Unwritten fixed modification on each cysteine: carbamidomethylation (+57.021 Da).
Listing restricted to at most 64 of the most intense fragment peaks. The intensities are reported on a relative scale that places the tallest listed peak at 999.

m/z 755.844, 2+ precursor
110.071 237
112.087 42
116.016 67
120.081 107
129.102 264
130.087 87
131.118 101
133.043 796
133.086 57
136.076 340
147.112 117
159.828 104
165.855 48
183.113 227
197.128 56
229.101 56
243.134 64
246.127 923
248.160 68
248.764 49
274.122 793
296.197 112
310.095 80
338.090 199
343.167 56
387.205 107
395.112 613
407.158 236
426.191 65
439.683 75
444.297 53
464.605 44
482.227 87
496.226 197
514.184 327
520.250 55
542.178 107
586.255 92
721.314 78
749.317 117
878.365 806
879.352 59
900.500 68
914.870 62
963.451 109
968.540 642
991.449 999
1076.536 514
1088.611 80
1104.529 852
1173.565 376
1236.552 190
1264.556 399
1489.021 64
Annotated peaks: y3 (407.158) | b3 (343.167) | b5 (586.255) | b6 (749.317) | b7 (878.365) | b7++ (439.683) | b8 (991.449) | b8++ (496.226) | b9 (1104.529) | b10 (1264.556) | a8 (963.451) | a9 (1076.536) | internal LLC (387.205) | immonium R-NH3 (112.087) | immonium C(cam) (133.043) | immonium Y (136.076)
Call: ADRDQYELLCLD
Confidence: almost certain
Intensity explained: 46%
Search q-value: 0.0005
Source protein: Serotransferrin (TF, P02787)
Protein positions: 237-248
Precursor neutral mass: 1509.673 Da
Peptide ends: one end was not made by the enzyme
Residues the ladder does not order: A1-R3, D4-Q5, L11-D12

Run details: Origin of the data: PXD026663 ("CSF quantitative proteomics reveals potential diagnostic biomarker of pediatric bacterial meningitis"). Sample: Homo sapiens. Experimental condition: material: cerebrospinal fluid. The proteins underwent trypsin digestion. Instrument used: Q Exactive. Fragment m/z values are singly charged equivalents where a charge could be assigned, and as recorded otherwise.